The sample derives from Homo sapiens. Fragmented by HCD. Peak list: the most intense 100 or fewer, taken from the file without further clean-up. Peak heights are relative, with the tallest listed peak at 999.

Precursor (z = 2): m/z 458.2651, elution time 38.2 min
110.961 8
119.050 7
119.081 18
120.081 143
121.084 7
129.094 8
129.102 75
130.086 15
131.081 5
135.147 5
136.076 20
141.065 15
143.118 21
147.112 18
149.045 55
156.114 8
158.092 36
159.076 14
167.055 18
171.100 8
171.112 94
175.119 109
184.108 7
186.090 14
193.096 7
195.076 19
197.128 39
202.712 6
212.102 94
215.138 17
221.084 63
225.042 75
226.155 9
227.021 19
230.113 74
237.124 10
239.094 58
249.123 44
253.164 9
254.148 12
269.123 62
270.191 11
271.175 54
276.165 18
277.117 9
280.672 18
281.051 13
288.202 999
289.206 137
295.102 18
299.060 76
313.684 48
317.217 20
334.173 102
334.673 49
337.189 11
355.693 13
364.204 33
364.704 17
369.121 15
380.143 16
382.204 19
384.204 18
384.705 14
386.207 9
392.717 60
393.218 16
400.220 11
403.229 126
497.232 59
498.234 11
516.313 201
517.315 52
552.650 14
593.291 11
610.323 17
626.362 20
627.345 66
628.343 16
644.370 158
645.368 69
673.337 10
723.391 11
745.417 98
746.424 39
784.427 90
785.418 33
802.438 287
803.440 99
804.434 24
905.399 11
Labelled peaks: y1 at 175.119; y2 at 288.202; y3 at 403.229; y4 at 516.313; y5 at 644.370; y6 at 745.417; y7 at 802.438; b2 at 171.112; b4 at 400.220; y1-NH3 at 158.092; y2-H2O at 270.191; y2-NH3 at 271.175; y3-NH3 at 386.207; y5-H2O at 626.362; y5-NH3 at 627.345; y5-H2O 2+ at 313.684; y6-H2O 2+ at 364.204; y7-H2O at 784.427; y7-NH3 at 785.418; y7-H2O 2+ at 392.717; b3-H2O at 254.148; b4-H2O at 382.204; b6-H2O at 610.323; a2 at 143.118; internal-GT-CO at 131.081; internal-GT-H2O at 141.065; internal-GT at 159.076; internal-TQ-H2O at 212.102; internal-TQ at 230.113; y2 iso1 at 289.206; y6-H2O 2+ iso1 at 364.704; y7-H2O 2+ iso1 at 393.218; y4 iso1 at 517.315; y5-NH3 iso1 at 628.343; y5 iso1 at 645.368; y6 iso1 at 746.424; y7 iso1 at 803.440
Proposed peptides:
1) IGTQIDLR [almost certain]
Molecular formula: C39H70N12O13; Calculated mass: 914.5185 Da; Precursor mass error: -3.1 ppm; Backbone bonds with an ion: 7 of 7; Observed mass: 914.516 Da